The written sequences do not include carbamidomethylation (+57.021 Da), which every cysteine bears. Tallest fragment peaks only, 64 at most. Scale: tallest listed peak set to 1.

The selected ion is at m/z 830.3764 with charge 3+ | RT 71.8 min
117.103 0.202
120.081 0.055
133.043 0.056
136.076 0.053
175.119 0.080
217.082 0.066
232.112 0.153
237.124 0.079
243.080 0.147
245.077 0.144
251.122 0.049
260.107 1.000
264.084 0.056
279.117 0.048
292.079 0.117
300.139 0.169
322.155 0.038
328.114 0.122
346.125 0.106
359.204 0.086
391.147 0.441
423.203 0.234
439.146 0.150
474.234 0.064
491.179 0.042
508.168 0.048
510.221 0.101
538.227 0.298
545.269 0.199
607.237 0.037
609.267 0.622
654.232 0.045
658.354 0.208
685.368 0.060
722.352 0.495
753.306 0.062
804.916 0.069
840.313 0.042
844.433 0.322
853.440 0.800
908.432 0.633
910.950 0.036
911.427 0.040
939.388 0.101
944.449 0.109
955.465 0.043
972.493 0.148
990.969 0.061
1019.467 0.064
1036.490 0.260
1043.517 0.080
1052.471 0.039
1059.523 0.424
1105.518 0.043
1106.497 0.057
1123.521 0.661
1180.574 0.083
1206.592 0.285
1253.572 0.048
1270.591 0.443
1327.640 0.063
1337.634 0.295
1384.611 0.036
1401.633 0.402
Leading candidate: DETYCDPPALFHVSGDYSFIR
Chance of being right: 99%
Modified residues: only the fixed ones; Elemental formula: C112H157N27O36S; Error: +2.7 ppm; Explained intensity: 21%; Bonds covered: 12 of 20; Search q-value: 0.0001; Order not fixed by the main ion series: D1-E2, P8-L10, S14-D16, Y17-I20
Peak annotations:
y1 +R	175.119
y5	685.368
y8 +SGD	944.449
y9 +V	1043.517
y10 +H	1180.574
y11 +F	1327.640
y14++ +PAL	804.916
y15++ +P	853.440
y16++ +D	910.950
y17++ +C	990.969
b2 +DE	245.077
b3 +T	346.125
y15-H2O++	844.433
b3-H2O	328.114
b4-H2O	491.179
a2	217.082
imm(F)	120.081
imm(C(cam))	133.043
imm(Y)	136.076
Probably mixed in: VCMFSQWIADTM[+15.9949]R (2+), giving b2 260.107, y2 322.155, b3 391.147, y3 423.203, y4 538.227, y5 609.267, y6 722.352, b6 753.306, y7 908.432, b7 939.388, y8 1036.490, b8 1052.471, y9 1123.521, y10 1270.591, y11 1401.633

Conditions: The specimen is from Danio rerio. Experimental condition: material: gastrointestinal tract. enzyme=trypsin. How were the spectra acquired? On Q Exactive HF, using HCD.